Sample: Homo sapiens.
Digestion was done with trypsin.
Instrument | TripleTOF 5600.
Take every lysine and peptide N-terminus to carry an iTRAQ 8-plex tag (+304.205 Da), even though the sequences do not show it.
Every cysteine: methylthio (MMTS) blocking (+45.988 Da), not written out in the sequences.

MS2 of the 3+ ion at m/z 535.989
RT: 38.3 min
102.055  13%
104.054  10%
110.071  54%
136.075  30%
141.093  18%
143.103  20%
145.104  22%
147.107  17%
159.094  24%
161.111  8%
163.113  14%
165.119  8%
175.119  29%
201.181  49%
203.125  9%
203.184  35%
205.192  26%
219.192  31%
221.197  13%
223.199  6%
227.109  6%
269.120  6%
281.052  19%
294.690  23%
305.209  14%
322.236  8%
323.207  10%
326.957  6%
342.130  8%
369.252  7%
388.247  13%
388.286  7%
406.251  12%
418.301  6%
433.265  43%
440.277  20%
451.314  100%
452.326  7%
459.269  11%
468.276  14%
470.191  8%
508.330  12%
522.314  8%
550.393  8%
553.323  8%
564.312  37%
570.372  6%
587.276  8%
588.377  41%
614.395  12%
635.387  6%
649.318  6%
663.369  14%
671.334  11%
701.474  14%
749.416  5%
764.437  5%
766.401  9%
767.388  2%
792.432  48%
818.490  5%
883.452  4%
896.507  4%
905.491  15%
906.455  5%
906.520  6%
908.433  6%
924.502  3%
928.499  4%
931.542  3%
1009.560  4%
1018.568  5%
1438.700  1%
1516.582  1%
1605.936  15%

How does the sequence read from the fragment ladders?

The neutral mass is 1604.945 Da for the 3+ precursor at m/z 535.989.

y series | from C-terminus | start H2O + H+ (19.018):
y1 451.314: +432.296 = K(+304.21)
y2 588.377: +137.063 = H
y3 701.474: +113.097 = L/I
Gap from the last y ion to MH+: 904.48 = a gap, left open

With a proton (1.007) as the starting point, the b ladder from the N-terminus reads:
b1 433.265: +432.258 = Q with the terminal +304.21
b2 564.312: +131.047 = M
b3 663.369: +99.057 = V
b5 905.491: +242.122 = a mass that would fit E + L/I
b6 1018.568: +113.077 = L/I
From the end of the b ladder to the whole peptide (MH+, less water): 569.37 = a mass that would fit H + K(+304.21)

What the steps support is QMV[242.122]LHK; they leave the rest open. I and L are not distinguished.

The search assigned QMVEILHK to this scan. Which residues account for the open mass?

EI accounts for the 242.122 gap (calc. 242.127).
The whole peptide comes to 1604.953 Da, against 1604.945 measured.

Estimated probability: 0.99
Explained peaks: y1 451.314, Imm-H 110.071, b4 792.432, b1 433.265, y2 588.377, b2 564.312, y2^2+ 294.690, b5 905.491, y3 701.474, tag ion 305.209, b3 663.369, Imm-E 102.055, Imm-M 104.054, a3 635.387, b6 1018.568